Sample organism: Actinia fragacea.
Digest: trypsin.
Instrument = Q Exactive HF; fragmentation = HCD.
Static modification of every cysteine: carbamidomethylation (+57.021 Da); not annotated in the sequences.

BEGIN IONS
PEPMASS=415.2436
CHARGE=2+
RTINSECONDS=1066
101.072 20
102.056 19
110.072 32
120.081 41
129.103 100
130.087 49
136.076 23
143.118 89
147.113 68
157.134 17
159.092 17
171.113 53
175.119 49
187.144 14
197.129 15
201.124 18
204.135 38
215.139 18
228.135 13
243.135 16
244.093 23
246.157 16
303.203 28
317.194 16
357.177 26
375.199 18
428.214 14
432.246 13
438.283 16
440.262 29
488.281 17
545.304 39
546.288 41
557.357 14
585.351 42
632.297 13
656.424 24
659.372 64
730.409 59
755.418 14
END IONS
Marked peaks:
- 102.056: immonium E
- 129.103: y1-H2O
- 130.087: y1-NH3
- 143.118: a2
- 147.113: y1
- 171.113: b2
- 204.135: y2
- 228.135: int IN
- 244.093: int NE
- 303.203: y3
- 357.177: int INE
- 428.214: int AINE
- 432.246: y4
- 546.288: y5
- 659.372: y6
- 730.409: y7
Assignment: VAINEVGK
P(correct): 99%
Elemental formula: C36H64N10O12
Calculated mass: 828.4705 Da
Mass error: +2.6 ppm
Explained intensity: 56%
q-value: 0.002
Cleavage: one end was not made by the enzyme
Order not fixed by the main ion series: none